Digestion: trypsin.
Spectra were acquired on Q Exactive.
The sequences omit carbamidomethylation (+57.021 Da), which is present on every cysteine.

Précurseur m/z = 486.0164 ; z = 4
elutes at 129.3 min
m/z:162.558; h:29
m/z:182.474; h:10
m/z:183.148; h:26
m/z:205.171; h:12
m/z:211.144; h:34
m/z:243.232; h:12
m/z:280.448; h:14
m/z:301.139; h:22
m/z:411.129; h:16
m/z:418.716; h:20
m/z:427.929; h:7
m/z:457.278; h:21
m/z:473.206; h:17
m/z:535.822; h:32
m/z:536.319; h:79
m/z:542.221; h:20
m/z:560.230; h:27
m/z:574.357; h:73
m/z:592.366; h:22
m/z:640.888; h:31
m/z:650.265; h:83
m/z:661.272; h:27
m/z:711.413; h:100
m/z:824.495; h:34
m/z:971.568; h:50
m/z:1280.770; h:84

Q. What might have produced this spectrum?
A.
#1 DGKGDSTPLVFLHGLLGSK (99%)

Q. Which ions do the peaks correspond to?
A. internal PL-28 (183.148), internal PL (211.144), internal PLVF (457.278), b_5 (473.206), y_10(2+) (535.822), b_6-18 (542.221), b_6 (560.230), y_6 (574.357), y_11(2+) (592.366), y_12(2+) (640.888), b_7 (661.272), y_7 (711.413), y_8 (824.495), y_9 (971.568), y_12 (1280.770)

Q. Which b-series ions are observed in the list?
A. b5, b6 and b7.

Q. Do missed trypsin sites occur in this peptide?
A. Missed cleavage count: 1; located after K3.

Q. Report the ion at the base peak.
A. m/z 711.413 is labelled y_7, which refers to the last 7 residues (HGLLGSK), charge 1+.

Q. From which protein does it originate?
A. sn-1-specific diacylglycerol lipase ABHD11 (LOC113063959, A0A6P6M0K3, Carassius auratus), residues 55 to 73 (other genes whose proteins hold it: 1).